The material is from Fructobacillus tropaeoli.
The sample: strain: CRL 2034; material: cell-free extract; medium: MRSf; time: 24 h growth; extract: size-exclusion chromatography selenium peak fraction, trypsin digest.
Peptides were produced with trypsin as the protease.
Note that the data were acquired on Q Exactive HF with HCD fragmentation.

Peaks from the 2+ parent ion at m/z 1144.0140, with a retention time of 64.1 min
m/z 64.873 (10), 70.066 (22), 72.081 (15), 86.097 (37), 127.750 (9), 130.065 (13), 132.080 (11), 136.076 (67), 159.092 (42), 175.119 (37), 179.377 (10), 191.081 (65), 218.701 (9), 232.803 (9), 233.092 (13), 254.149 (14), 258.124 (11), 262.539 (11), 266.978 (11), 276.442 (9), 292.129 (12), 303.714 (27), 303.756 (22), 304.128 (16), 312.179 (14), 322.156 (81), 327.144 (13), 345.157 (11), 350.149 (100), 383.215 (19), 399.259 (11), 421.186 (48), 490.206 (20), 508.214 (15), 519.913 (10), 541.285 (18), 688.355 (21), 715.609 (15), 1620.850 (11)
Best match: YWASLGDDMFINDAFGTAHR (high)
PTMs: none
Calculated monoisotopic mass: 2286.0164 Da
Error: -1.3 ppm
Intensity explained: 61%
Bonds covered: 8 of 19
Protein match: Phosphoglycerate kinase (pgk, A0A3F3H4C0)
Organism: Fructobacillus tropaeoli
Precursor neutral mass: 2286.013 Da
Order not shown by the fragments: Y1-W2, L5-A14, G16-T17
Fragment assignments: 175.119 -> y1, 312.179 -> y2, 383.215 -> y3, 541.285 -> y5, 688.355 -> y6, 350.149 -> b2, 421.186 -> b3, 508.214 -> b4, 490.206 -> b4-18, 322.156 -> a2, 258.124 -> int WA, 327.144 -> int WAS-18, 345.157 -> int WAS, 86.097 -> imm(L/I), 136.076 -> imm(Y), 159.092 -> imm(W)